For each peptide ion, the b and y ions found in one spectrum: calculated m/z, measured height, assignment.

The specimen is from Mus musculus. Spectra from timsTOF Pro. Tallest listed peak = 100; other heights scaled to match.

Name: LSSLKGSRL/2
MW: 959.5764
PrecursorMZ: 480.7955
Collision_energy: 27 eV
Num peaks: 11
375.235 11 y3
401.239 16 b4
432.257 100 y4
529.334 5 b5
560.352 77 y5
586.356 3 b6
673.388 12 b7
673.436 29 y6
760.468 47 y7
829.489 8 b8
847.500 22 y8

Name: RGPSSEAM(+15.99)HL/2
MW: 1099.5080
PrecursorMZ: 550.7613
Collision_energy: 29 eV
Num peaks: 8
416.196 94 y3
487.233 87 y4
614.289 94 b6
616.276 58 y5
685.326 100 b7
703.308 40 y6
832.362 85 b8
887.393 79 y8

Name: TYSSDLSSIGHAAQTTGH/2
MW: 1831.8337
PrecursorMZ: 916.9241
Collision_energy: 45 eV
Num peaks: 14
314.146 65 y3
415.194 96 y4
543.252 91 y5
554.209 100 b5
614.289 32 y6
667.293 41 b6
685.326 92 y7
754.325 26 b7
822.385 88 y8
879.407 65 y9
954.441 32 b9
992.491 48 y10
1011.463 76 b10
1079.523 48 y11

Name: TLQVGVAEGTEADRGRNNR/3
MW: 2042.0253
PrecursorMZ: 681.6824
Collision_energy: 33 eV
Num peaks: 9
343.198 78 b3
499.287 26 b5
723.346 61 y13^2
772.428 57 y6
772.880 24 y14^2
801.391 100 y15^2
850.925 59 y16^2
914.954 55 y17^2
971.496 59 y18^2

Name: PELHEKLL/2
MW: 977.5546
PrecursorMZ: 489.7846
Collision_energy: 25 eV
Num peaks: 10
340.187 43 b3
373.281 27 y3
477.246 45 b4
502.324 52 y4
606.288 73 b5
639.382 69 y5
734.383 74 b6
752.466 100 y6
847.467 52 b7
881.509 39 y7

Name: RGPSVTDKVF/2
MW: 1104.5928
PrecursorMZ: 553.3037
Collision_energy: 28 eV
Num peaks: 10
393.250 26 y3
398.215 10 b4
497.283 77 b5
508.277 28 y4
598.331 74 b6
609.324 15 y5
708.393 11 y6
713.358 100 b7
841.453 76 b8
940.521 35 b9

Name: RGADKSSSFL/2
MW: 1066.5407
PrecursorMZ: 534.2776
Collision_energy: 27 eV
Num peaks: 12
366.202 30 y3
400.194 100 b4
453.234 15 y4
528.289 58 b5
540.266 4 y5
615.321 72 b6
668.361 38 y6
702.353 83 b7
783.388 9 y7
789.385 87 b8
911.447 12 y9
936.453 29 b9